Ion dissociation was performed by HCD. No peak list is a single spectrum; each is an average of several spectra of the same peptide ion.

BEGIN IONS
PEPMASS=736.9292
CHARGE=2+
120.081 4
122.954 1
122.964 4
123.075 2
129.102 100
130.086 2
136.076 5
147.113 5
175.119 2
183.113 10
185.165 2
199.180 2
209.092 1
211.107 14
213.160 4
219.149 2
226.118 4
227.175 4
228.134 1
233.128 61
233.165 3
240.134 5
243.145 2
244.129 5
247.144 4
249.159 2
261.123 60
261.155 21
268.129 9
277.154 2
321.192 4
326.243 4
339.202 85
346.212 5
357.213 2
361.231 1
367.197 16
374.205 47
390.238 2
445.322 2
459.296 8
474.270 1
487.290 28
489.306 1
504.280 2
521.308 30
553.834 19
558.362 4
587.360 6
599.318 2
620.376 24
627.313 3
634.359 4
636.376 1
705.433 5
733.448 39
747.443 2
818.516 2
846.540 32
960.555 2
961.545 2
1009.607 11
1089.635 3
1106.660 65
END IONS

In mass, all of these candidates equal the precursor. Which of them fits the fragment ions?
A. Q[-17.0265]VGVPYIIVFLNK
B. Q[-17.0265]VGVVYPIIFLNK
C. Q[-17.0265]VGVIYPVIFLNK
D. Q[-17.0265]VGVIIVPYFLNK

Choose A, Q[-17.0265]VGVPYIIVFLNK.

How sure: near certain
Fragment ions:
129.102  y1-H2O
339.202  a4
1106.660  y9
233.128  internal PY-CO
261.123  internal PY
374.205  internal PYI
846.540  y7
521.308  y4
487.290  internal PYII
620.376  y5
261.155  y2
553.834  y9^2
367.197  b4
211.107  b2
1009.607  y8
183.113  a2
268.129  b3
244.129  y2-NH3
240.134  a3
147.113  y1
136.076  immonium Y
326.243  internal IIV
247.144  internal VF
227.175  internal II
213.160  internal IV
120.081  immonium F
1089.635  y9-NH3
627.313  b6
277.154  internal YI
243.145  y2-H2O
249.159  internal YI-CO
130.086  y1-NH3
199.180  internal II-CO
390.238  internal YII
357.213  y3-NH3
504.280  y4-NH3
185.165  internal IV-CO
219.149  internal VF-CO
599.318  a6
474.270  internal VFLN
489.306  internal YIIV
228.134  internal LN